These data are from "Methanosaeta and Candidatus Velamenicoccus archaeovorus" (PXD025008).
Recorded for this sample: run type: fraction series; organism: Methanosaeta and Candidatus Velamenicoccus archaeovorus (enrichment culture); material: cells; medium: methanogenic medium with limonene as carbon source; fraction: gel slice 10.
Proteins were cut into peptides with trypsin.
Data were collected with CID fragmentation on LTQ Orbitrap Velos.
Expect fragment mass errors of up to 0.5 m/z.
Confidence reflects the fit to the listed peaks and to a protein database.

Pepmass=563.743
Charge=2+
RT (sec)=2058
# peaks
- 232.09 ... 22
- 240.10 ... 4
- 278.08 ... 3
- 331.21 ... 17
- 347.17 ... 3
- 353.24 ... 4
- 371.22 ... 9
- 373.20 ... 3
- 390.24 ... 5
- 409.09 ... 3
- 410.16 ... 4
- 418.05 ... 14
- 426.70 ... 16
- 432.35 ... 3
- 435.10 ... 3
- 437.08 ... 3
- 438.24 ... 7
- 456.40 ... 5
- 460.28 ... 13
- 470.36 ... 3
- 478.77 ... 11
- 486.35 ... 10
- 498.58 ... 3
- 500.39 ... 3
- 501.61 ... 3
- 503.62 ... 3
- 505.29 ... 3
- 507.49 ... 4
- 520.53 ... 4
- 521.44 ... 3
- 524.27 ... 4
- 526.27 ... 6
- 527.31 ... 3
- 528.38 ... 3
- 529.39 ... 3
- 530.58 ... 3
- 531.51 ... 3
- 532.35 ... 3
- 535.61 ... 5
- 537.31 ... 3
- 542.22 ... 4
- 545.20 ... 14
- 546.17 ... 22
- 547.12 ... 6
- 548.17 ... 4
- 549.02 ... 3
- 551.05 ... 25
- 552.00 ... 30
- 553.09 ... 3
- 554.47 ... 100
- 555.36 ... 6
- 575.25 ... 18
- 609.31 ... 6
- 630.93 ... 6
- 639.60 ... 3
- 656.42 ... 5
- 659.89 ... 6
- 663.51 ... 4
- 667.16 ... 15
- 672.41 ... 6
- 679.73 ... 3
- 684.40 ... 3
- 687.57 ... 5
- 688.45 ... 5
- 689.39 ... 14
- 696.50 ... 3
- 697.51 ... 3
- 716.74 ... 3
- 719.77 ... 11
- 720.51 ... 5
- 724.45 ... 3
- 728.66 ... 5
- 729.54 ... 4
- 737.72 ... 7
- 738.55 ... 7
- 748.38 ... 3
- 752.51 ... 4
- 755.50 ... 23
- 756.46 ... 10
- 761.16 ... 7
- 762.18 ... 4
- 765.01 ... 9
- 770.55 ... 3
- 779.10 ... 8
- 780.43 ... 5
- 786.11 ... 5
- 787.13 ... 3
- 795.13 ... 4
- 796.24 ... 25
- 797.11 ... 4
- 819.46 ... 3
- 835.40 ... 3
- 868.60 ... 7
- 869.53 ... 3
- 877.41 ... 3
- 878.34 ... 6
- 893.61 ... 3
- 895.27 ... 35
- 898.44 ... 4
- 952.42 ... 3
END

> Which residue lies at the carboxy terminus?
Arginine, i.e. R.

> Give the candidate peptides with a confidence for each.
(pyro)-QYYNDEVGR
Match probability: 99%
Other possibilities: none

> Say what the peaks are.
mz,ion
232.09,y2
331.21,y3
410.16,a3
426.70,y7^2
460.28,y4
552.00,b4
553.09,b4 iso1
554.47,precursor-18^2
575.25,y5
667.16,b5
689.39,y6
796.24,b6
797.11,b6 iso1
895.27,b7
952.42,b8

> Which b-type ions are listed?
b4, b5, b6, b7 and b8.

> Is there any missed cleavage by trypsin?
None present.